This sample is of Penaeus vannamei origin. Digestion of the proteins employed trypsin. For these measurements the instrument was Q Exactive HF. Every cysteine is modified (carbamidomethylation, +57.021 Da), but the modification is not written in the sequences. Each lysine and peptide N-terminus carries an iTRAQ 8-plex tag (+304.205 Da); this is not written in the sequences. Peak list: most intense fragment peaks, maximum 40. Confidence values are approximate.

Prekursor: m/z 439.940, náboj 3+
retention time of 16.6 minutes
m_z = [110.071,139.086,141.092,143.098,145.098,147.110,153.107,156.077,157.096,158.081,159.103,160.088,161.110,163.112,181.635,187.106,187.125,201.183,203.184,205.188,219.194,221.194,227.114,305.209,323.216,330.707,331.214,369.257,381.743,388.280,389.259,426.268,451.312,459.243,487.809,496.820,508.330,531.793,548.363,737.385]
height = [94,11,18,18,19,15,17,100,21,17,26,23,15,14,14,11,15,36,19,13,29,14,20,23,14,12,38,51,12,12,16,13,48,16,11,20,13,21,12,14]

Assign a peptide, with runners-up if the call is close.
KPGTVAH
Reliability: 95%

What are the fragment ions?
imm(H): 110.071
y1: 156.077
y2: 227.114
b1 2+: 369.257
b4-H2O 2+: 487.809
b4 2+: 496.820

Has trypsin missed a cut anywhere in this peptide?
No.

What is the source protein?
GrpE protein homolog (C7M84_018762, A0A3R7PYB1), residues 123 to 129.

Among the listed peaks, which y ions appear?
y1 and y2.